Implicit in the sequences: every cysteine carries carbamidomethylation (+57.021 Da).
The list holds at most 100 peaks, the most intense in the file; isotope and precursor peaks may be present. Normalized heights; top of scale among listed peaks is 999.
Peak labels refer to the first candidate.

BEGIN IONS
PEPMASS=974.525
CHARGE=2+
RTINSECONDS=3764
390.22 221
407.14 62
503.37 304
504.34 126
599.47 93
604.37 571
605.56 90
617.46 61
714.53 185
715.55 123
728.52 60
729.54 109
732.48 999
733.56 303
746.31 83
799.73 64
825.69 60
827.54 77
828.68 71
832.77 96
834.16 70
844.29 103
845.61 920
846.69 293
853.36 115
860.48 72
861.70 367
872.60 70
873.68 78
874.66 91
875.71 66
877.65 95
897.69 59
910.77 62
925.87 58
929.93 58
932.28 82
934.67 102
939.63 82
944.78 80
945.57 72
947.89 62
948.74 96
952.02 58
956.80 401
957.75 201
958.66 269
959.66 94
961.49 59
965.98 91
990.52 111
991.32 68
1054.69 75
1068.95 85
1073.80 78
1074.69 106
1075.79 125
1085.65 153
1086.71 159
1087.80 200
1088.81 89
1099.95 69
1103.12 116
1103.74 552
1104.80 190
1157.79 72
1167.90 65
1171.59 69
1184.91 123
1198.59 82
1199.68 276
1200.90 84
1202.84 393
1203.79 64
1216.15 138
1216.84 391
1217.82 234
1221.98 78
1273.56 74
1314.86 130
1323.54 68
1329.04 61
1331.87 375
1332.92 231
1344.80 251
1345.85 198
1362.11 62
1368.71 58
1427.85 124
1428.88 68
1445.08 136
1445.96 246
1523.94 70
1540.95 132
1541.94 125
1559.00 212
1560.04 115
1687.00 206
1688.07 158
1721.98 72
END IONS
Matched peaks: 732.48: y6, 845.61: y7, 604.37: y5, 1103.74: b9, 1202.84: y10, 1216.84: b10, 1331.87: y11, 861.70: b7 or y14 2+, 503.37: y4, 733.56: y6 13C, 846.69: y7 13C, 1199.68: b10-NH3, 958.66: y8, 1344.80: b11, 1445.96: b12, 1217.82: b10 13C, 1332.92: y11 13C, 390.22: y3 or b3, 1559.00: y13 or b13, 1687.00: b14, 1087.80: y9, 1345.85: b11 13C, 1104.80: b9 13C, 1086.71: b9-NH3, 1688.07: b14 13C, 1085.65: b9-H2O, 1445.08: y12, 1540.95: b13-H2O or y13-H2O, 1314.86: y11-NH3, 1427.85: b12-H2O or y12-NH3, 990.52: b8, 729.54: b6-NH3, 959.66: y8 13C, 599.47: b5-H2O, 965.98: precursor-H2O 2+, 605.56: y5 13C, 1088.81: y9 13C, 746.31: b6, 827.54: y7-H2O, 1721.98: y14, 991.32: b8 13C, 1203.79: y10 13C, 617.46: b5, 728.52: b6-H2O
Possible sequences:
1) LIYNLEDEIIQTLQSR: near certain
Formula: C86H142N22O29 | Monoisotopic mass: 1947.0313 Da | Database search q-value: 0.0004 | Observed mass: 1947.035 Da | Stretches of unproven order: Y3-N4, L13-Q14, S15-R16

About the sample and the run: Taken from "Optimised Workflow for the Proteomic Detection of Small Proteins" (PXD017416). This one is from Bacillus subtilis subsp. subtilis str. 168. Sample conditions: strain: 168 trp+; material: cells (intracellular proteins); extract: Arg-C digest; method: LTQ Orbitrap Elite, CID. Precursor fragmentation: CID. Fragments were measured at unit resolution, so match them within 0.5 m/z.